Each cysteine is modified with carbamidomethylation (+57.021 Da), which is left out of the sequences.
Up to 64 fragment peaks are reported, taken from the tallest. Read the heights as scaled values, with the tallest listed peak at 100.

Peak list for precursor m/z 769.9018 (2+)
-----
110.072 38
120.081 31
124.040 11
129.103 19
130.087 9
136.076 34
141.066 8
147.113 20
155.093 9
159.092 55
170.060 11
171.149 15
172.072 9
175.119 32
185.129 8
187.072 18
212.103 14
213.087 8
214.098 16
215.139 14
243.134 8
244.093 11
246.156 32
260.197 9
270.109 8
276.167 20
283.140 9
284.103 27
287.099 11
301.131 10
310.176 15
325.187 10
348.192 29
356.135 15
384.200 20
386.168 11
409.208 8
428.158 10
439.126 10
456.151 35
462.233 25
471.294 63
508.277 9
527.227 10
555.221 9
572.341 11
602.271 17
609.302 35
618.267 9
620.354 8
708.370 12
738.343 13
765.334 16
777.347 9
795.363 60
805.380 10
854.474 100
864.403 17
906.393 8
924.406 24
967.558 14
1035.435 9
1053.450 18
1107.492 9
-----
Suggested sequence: WNGDVLPGQTPNIK
Posterior probability: 99%
Mods: none; Elemental formula: C69H107N19O21; Calculated monoisotopic mass: 1537.7889 Da; Mass error: +0.1 ppm; Bonds covered: 7 of 13
Labelled peaks: 129.103: y1-H2O, 130.087: y1-NH3, 147.113: y1, 159.092: imm. W, 260.197: y2, 283.140: int PGQ, 284.103: b2-NH3, 287.099: int NGD, 301.131: b2, 325.187: int PNI, 386.168: int NGDV, 456.151: b4-NH3, 471.294: y4, 555.221: b5-NH3, 572.341: y5, 854.474: y8, 967.558: y9

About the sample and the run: Organisms in this study: Spodoptera frugiperda and Trichoplusia ni. Protease for the digest: trypsin. Fragments with a clear isotope pattern were recalculated as singly charged ions.